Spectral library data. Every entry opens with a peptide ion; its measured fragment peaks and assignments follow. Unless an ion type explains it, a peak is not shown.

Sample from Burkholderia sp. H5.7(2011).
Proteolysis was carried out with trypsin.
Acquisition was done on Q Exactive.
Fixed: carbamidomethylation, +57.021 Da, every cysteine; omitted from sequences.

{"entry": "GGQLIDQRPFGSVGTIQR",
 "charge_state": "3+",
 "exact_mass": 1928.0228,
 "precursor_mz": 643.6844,
 "data": [[158.093, 3, "y1-NH3+"], [175.120, 23, "y1+"], [215.115, 13, "a3+"], [226.082, 3, "b3-NH3+"], [243.109, 100, "b3+"], [285.167, 8, "y2-H2O+"], [286.148, 6, "y2-NH3+"], [303.178, 4, "y2+"], [328.198, 13, "y6-H2O++"], [339.164, 5, "b4-NH3+"], [356.193, 28, "b4+"], [441.284, 3, "a5+"], [452.253, 5, "b5-NH3+"], [469.278, 3, "b5+"], [513.278, 4, "int. IDQR"], [517.306, 3, "y4+"], [574.331, 23, "y5+"], [600.334, 15, "y11-H2O++"], [609.342, 6, "y11++"], [664.365, 4, "y12-H2O++"], [664.865, 19, "y12-NH3++"], [665.364, 27, "y12-NH3++ isotope"], [673.373, 53, "y12++"], [730.886, 28, "y13++"], [778.918, 3, "y14-NH3++"], [779.419, 6, "y14-NH3++ isotope"], [787.431, 21, "y14++"], [817.450, 9, "y8+"], [835.460, 4, "y15-NH3++"], [843.973, 10, "y15++"], [964.522, 3, "y9+"], [965.524, 4, "b9+"], [1044.552, 4, "y10-NH3+"], [1061.567, 30, "y10+"], [1062.577, 34, "y10+ isotope"]]}
ID confidence: secure, 99%

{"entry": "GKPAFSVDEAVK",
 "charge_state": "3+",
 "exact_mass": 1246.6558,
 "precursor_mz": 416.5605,
 "data": [[102.056, 6, "immonium E"], [120.081, 91, "immonium F"], [129.103, 90, "y1-H2O+"], [130.087, 18, "y1-NH3+"], [143.118, 6, "int. AV-CO"], [147.113, 35, "y1+"], [159.113, 30, "y3++"], [169.097, 43, "b2-NH3+"], [171.112, 4, "int. AV"], [186.124, 27, "b2+"], [187.108, 11, "int. SV"], [201.087, 7, "int. EA"], [215.104, 6, "int. VD"], [217.081, 9, "int. DE-CO"], [228.172, 3, "y2-H2O+"], [245.077, 37, "int. DE"], [246.181, 24, "y2+"], [298.104, 2, "int. DEA-H2O"], [316.115, 61, "int. DEA"], [316.166, 30, "int. PAF"], [317.218, 23, "y3+"], [337.188, 15, "b4-NH3+"], [344.148, 2, "int. VDE"], [354.213, 17, "b4+"], [403.198, 17, "int. PAFS"], [428.251, 9, "y4-H2O+"], [444.261, 2, "int. KPAF"], [446.261, 26, "y4+"], [484.256, 7, "b5-NH3+"], [501.284, 12, "b5+"], [543.282, 2, "y5-H2O+"], [544.267, 2, "y5-NH3+"], [561.289, 100, "y5+"], [570.303, 13, "b6-H2O+"], [571.286, 7, "b6-NH3+"], [588.314, 16, "b6+"], [660.356, 26, "y6+"], [729.375, 5, "y7-H2O+"], [747.390, 20, "y7+"], [876.450, 2, "y8-H2O+"], [894.455, 4, "y8+"], [965.485, 3, "y9+"]]}
ID confidence: secure, 99%

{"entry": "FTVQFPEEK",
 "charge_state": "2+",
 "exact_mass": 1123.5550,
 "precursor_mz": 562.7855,
 "data": [[84.045, 9, "immonium E-H2O"], [84.081, 16, "immonium K-NH3"], [101.071, 13, "immonium Q"], [102.056, 5, "immonium E"], [120.081, 100, "immonium F"], [129.102, 23, "y1-H2O+"], [130.086, 6, "y1-NH3+"], [147.113, 14, "y1+"], [173.128, 18, "int. TV-CO"], [183.113, 3, "int. TV-H2O"], [200.139, 4, "int. VQ-CO"], [201.123, 11, "int. TV"], [221.128, 52, "a2+"], [227.102, 13, "int. PE"], [228.135, 18, "int. VQ"], [231.112, 44, "b2-H2O+"], [245.126, 2, "int. FP"], [249.122, 31, "b2+"], [258.145, 14, "y2-H2O+"], [276.157, 21, "y2+"], [311.169, 2, "int. TVQ-H2O"], [329.181, 3, "int. TVQ"], [330.181, 11, "b3-H2O+"], [356.145, 13, "int. PEE"], [387.185, 6, "y3-H2O+"], [405.197, 2, "y3+"], [484.237, 3, "y4-H2O+"], [502.250, 84, "y4+"], [649.319, 45, "y5+"], [759.362, 10, "y6-H2O+"], [760.350, 30, "y6-NH3+"], [777.371, 17, "y6+"], [876.445, 29, "y7+"]]}
ID confidence: secure, 99%

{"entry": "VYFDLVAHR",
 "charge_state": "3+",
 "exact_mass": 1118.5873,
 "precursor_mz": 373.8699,
 "data": [[86.097, 32, "immonium L/I"], [112.087, 2, "immonium R-NH3"], [120.081, 43, "immonium F"], [136.076, 100, "immonium Y"], [175.118, 25, "y1+"], [201.123, 3, "int. DL-CO"], [209.102, 2, "int. AH"], [229.118, 2, "int. DL"], [235.107, 9, "int. FD-CO"], [235.144, 31, "a2+"], [263.103, 15, "int. FD"], [312.177, 10, "y2+"], [355.698, 2, "y6++"], [376.186, 4, "int. FDL"], [383.215, 42, "y3+"], [426.164, 10, "int. YFD"], [482.282, 32, "y4+"], [595.365, 29, "y5+"], [710.394, 38, "y6+"]]}
ID confidence: secure, 99%